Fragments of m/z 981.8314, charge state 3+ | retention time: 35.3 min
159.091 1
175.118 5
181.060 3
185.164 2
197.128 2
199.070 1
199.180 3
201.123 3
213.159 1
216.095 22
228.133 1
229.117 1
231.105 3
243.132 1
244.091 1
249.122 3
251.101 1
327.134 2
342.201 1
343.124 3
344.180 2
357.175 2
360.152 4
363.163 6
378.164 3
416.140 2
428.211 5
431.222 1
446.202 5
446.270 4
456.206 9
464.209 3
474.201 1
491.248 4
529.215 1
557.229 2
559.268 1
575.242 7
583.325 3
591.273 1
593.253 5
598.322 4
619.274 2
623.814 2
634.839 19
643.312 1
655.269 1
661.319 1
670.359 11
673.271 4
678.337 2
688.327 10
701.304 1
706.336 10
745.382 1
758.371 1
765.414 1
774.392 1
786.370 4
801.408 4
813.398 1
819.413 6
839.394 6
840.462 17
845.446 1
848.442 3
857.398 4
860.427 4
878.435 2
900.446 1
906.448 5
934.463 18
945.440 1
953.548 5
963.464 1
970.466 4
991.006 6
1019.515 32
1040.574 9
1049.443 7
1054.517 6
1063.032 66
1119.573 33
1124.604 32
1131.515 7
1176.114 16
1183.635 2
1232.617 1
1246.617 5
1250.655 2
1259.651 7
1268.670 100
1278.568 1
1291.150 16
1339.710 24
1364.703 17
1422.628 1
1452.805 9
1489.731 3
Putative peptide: SQFTELISGLGDQDLAPMSLGLSHSLAR
Posterior probability: 99%
Alternative assignments: -
Chemical formula: C127H207N35O43S; Theoretical neutral mass: 2942.4808 Da; Bond coverage: 20 of 27; Organism: Arabidopsis thaliana; Neutral mass: 2942.472 Da; Residues the ladder does not order: S1-Q2, G11-D12, Q13-D14, P17-M18, G21-L22, S25-A27
Peak labels: {"y1": 175.118, "y4": 446.270, "y5": 583.325, "y6": 670.359, "y8": 840.462, "y9": 953.548, "y10": 1040.574, "y12": 1268.670, "y12++": 634.839, "y13": 1339.710, "y14": 1452.805, "y16++": 848.442, "y18++": 934.463, "y19++": 991.006, "y20++": 1019.515, "y21++": 1063.032, "y22++": 1119.573, "y23++": 1176.114, "y25++": 1291.150, "y26++": 1364.703, "b2": 216.095, "b3": 363.163, "b4": 464.209, "b5": 593.253, "b6": 706.336, "b7": 819.413, "b8": 906.448, "b9": 963.464, "y12-H2O": 1250.655, "y21-NH3++": 1054.517, "b2-NH3": 199.070, "b4-H2O": 446.202, "b5-H2O": 575.242, "b6-H2O": 688.327, "b7-H2O": 801.408, "a6": 678.337, "internal IS": 201.123, "internal GLG": 228.133, "internal DL": 229.117, "internal EL": 243.132, "internal DQ": 244.091, "internal FT": 249.122, "internal TEL": 344.180, "internal QDL": 357.175, "internal FTE-H2O": 360.152, "internal FTE": 378.164, "internal GDQD": 416.140, "internal QDLA": 428.211, "internal FTEL": 491.248}

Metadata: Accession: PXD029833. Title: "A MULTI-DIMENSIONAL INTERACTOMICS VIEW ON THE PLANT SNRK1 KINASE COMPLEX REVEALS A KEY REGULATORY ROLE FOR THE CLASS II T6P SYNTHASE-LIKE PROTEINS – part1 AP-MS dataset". Sample: Arabidopsis thaliana. Enzyme: trypsin.